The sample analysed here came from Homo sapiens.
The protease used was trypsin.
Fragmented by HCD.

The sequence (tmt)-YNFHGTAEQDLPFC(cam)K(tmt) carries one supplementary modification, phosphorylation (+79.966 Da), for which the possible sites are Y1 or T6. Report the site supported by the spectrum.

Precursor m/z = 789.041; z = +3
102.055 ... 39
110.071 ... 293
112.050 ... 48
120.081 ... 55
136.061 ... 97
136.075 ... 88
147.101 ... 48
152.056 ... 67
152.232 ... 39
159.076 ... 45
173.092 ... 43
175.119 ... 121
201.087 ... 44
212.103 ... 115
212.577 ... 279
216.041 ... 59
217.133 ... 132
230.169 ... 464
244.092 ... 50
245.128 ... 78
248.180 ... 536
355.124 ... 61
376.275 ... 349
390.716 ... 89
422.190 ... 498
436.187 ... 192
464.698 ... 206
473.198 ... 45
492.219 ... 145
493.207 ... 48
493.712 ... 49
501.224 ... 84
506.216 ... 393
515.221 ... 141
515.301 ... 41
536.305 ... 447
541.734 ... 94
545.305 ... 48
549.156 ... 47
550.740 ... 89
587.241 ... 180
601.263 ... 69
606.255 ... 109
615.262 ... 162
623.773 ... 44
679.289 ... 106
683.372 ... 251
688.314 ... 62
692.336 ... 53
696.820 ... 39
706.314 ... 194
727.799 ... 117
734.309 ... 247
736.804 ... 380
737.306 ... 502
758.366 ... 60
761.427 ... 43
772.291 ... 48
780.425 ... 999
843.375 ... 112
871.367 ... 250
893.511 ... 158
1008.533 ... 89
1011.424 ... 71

Y1 is the modified position, so the peptide reads (tmt)-Y(ph)NFHGTAEQDLPFC(cam)K(tmt). For b5(2+) at 464.698, b3 at 734.309 and b4 at 871.367, Y1 gives a match and placement on T6 gives none.

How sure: secure
Identified fragments: 780.425 y4, 737.306 b10(2+) iso1, 230.169 cleaved tag, 536.305 y2, 506.216 b6-H2O(2+), 736.804 b10(2+), 376.275 y1, 110.071 H immonium, 683.372 y3, 871.367 b4, 734.309 b3, 464.698 b5(2+), 706.314 a3, 436.187 b4(2+), 587.241 b2, 615.262 b8(2+), 893.511 y5, 515.221 b6(2+), 217.133 internal PF-CO, 727.799 b10-H2O(2+), 843.375 a4, 606.255 b8-H2O(2+), 679.289 b9(2+), 541.734 b7-H2O(2+), 1008.533 y6, 390.716 y4(2+), 550.740 b7(2+), 136.075 Y immonium, 245.128 internal PF, 1011.424 b6-H2O, 216.041 Y(ph) immonium, 120.081 F immonium, 244.092 internal QD, 473.198 b1, 159.076 internal GT, 201.087 internal AE, 173.092 internal TA, 102.055 E immonium